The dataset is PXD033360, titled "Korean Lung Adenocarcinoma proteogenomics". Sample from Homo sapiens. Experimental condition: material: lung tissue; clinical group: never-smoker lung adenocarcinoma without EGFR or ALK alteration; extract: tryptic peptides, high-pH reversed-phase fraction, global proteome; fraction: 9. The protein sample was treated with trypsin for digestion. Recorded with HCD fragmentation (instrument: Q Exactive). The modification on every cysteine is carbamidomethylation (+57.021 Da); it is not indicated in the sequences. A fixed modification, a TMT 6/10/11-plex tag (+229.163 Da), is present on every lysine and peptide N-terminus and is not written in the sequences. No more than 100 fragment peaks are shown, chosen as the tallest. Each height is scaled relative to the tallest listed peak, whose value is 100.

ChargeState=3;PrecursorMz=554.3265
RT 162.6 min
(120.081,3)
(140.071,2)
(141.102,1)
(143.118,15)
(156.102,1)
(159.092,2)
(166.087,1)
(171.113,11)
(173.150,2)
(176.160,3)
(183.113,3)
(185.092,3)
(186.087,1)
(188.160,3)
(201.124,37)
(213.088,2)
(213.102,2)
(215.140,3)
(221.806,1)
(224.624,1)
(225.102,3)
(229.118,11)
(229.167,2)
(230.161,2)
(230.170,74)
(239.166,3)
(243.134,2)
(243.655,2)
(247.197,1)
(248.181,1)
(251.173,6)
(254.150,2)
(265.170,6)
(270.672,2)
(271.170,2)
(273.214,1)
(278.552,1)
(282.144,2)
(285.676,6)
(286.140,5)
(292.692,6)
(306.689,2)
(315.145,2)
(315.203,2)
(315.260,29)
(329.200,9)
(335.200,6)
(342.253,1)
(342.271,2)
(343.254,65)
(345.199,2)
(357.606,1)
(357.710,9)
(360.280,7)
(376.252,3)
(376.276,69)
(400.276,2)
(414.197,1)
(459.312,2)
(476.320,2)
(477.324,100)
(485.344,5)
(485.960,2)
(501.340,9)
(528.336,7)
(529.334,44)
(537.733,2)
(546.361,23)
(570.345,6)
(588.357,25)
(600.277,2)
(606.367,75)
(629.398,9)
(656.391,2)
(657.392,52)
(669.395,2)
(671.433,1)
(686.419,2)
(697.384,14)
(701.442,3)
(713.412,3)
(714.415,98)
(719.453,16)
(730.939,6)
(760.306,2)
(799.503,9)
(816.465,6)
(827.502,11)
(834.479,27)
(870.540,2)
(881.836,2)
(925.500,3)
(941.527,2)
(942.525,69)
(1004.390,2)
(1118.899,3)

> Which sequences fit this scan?
IWQGIDIETK - very strong, 99%

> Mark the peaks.
376.276	y1
477.324	y2
239.166	y2²⁺
606.367	y3
719.453	y4
834.479	y5
343.254	b1
529.334	b2
657.392	b3
714.415	b4
827.502	b5
942.525	b6
459.312	y2-H2O
230.161	y2-H2O²⁺
588.357	y3-H2O
701.442	y4-H2O
816.465	y5-H2O
697.384	b4-NH3
925.500	b6-NH3
315.260	a1
501.340	a2
629.398	a3
686.419	a4
799.503	a5
143.118	int(GI-CO)
171.113	int(GI)
186.087	int(QG)
201.124	int(ID-CO)
215.140	int(IE-CO)
229.118	int(ID)
243.134	int(IE)
286.140	int(GID)
315.145	int(WQ)
414.197	int(QGID)
159.092	imm. W
230.170	tag ion